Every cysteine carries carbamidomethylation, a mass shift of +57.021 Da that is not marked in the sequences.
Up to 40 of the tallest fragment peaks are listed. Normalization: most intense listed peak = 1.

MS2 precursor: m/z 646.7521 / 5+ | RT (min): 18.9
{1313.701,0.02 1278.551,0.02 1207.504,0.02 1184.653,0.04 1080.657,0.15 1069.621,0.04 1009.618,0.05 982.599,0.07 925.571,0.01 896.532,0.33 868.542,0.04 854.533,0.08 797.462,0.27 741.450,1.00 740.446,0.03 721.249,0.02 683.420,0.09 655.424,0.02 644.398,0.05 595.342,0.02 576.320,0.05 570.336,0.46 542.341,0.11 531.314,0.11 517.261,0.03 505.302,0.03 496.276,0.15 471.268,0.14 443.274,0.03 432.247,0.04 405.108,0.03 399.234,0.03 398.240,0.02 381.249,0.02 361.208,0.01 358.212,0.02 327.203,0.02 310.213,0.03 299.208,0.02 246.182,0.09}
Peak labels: 741.45 = y7, 570.34 = b6, 896.53 = b10, 797.46 = b9, 1080.66 = b12, 496.28 = PIVAD internal, 471.27 = b5, 542.34 = a6, 531.31 = y5, 683.42 = b7, 246.18 = y2, 854.53 = y8, 982.60 = y10, 1009.62 = b11, 576.32 = PIFFA internal, 644.40 = y6, 1069.62 = y11, 432.25 = y4, 1184.65 = y12, 868.54 = a10, 740.45 = b8, 405.11 = CED internal, 399.23 = b9^2+, 310.21 = PIV internal, 443.27 = a5, 655.42 = a7, 358.21 = PIF internal, 595.34 = PIVADV internal, 327.20 = GGIV internal, 381.25 = VIAP internal, 1313.70 = y13, 361.21 = y3, 925.57 = y9
Possible identities:
1) RSGGIVIGGVIAPIFFATCEDSGALPIVADVK (confidence 0.99)
Mods: only the fixed ones | Molecular formula: C146H237N37O43S | Precursor error: +0.8 ppm | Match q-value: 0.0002 | Protein's organism: Helicobacter pylori | Precursor neutral mass: 3228.724 Da

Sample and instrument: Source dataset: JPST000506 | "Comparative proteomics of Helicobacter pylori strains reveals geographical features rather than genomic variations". The study profiles the whole proteomes of 7 Helicobacter pylori strains by LC-MS/MS. It searches the data against a non-redundant tryptic peptide database built from 52 sequenced H. pylori genomes, so that strains without a sequenced genome can also be analysed. Strains are clustered by proteome profile and compared with genome-based clustering, and phosphorylation sites are identified. Proteins were digested with trypsin.